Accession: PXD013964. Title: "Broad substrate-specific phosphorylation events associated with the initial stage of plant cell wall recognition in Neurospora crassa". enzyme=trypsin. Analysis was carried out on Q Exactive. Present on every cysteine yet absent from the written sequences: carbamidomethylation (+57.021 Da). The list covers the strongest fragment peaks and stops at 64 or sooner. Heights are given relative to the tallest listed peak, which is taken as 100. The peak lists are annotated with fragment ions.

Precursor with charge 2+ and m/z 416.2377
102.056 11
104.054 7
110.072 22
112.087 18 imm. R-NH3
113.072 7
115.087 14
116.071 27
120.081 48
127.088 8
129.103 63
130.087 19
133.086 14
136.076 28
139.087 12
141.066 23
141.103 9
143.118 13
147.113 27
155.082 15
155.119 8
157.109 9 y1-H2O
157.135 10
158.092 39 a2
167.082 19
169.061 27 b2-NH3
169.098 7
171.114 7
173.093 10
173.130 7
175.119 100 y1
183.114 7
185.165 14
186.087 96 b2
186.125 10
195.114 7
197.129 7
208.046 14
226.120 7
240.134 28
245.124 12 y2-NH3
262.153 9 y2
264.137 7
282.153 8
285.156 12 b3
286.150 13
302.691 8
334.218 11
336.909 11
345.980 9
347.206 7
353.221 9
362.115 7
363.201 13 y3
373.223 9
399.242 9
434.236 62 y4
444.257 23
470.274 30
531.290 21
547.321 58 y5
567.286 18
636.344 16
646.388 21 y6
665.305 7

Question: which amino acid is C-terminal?
The residue is arginine (R).

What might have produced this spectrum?
ANVLATSR (99%)

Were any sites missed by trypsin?
Count: 0.

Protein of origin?
3-isopropylmalate dehydrogenase (leu-1, P34738), residues 194 to 201.

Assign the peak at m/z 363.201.
m/z 363.201 represents y3, namely the last 3 residues (TSR), charge 1+.